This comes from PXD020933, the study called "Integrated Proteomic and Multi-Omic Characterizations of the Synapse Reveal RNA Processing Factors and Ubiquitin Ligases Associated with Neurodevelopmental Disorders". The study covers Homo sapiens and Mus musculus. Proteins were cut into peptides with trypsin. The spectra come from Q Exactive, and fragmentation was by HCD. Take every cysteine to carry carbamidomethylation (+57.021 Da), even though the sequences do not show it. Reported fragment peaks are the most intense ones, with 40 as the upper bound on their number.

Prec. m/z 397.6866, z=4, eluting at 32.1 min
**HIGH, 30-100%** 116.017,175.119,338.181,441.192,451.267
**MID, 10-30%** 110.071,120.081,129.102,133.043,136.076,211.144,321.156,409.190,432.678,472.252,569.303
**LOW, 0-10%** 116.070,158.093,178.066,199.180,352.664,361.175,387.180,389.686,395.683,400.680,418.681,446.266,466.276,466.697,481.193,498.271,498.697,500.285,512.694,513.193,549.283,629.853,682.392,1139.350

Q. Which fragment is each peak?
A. 175.119 -> y1 +R, 338.181 -> y2 +Y, 451.267 -> y3 +L, 352.664 -> b6++, 432.678 -> b7++ +C, 512.694 -> b8++ +C, 158.093 -> y1-NH3, 321.156 -> y2-NH3, 110.071 -> H immonium, 133.043 -> C(cam) immonium, 136.076 -> Y immonium, 513.193 -> b8++ isotope

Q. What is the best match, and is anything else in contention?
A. HGKYM(ox)ACCLLYR
ID confidence: 99%

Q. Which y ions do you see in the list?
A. y1, y2 and y3.